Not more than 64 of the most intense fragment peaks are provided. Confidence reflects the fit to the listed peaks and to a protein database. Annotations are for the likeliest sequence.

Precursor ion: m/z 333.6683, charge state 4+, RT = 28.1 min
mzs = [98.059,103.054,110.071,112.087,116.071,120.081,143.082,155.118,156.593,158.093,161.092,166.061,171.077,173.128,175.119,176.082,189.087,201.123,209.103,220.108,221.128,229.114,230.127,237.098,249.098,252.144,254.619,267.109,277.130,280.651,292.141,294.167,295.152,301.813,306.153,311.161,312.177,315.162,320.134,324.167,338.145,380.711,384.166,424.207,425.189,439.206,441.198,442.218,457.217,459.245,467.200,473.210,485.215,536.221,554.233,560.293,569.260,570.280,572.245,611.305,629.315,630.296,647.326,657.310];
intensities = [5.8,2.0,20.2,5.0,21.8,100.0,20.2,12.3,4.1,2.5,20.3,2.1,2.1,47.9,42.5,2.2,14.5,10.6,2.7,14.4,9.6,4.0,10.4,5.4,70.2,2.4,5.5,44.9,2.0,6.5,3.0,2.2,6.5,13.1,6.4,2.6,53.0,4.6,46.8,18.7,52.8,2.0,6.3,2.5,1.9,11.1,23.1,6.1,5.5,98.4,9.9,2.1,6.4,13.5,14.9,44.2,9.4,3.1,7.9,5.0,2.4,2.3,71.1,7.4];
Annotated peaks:
| m/z | ion |
|---|---|
| 175.119 | y1 |
| 312.177 | y2 |
| 156.593 | y2²⁺ |
| 459.245 | y3 |
| 230.127 | y3²⁺ |
| 560.293 | y4 |
| 280.651 | y4²⁺ |
| 647.326 | y5 |
| 324.167 | y5²⁺ |
| 380.711 | y6²⁺ |
| 267.109 | b2 |
| 338.145 | b3 |
| 485.215 | b4 |
| 572.245 | b5 |
| 158.093 | y1-NH3 |
| 294.167 | y2-H2O |
| 295.152 | y2-NH3 |
| 442.218 | y3-NH3 |
| 629.315 | y5-H2O |
| 630.296 | y5-NH3 |
| 315.162 | y5-H2O²⁺ |
| 249.098 | b2-H2O |
| 320.134 | b3-H2O |
| 467.200 | b4-H2O |
| 554.233 | b5-H2O |
| 457.217 | a4 |
| 161.092 | int. ST-CO |
| 171.077 | int. ST-H2O |
| 173.128 | int. SL-CO |
| 189.087 | int. ST |
| 201.123 | int. SL |
| 209.103 | int. HA |
| 110.071 | imm H |
| 112.087 | imm R-NH3 |
| 120.081 | imm F |
Match: EHAFSLSTFHR, 99%
PTMs: none
Theoretical neutral mass: 1330.6418 Da
Species: Sordaria macrospora
Order not shown by the fragments: E1-H2

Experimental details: Species sampled: Sordaria macrospora. The sample: strain: R19027 (wild type); genotype: wild type; genome: PRJNA391581; material: mycelium; time: 7 days; medium: BMM liquid medium; method: trypsin digestion, pH 8. Protein digestion was performed with trypsin.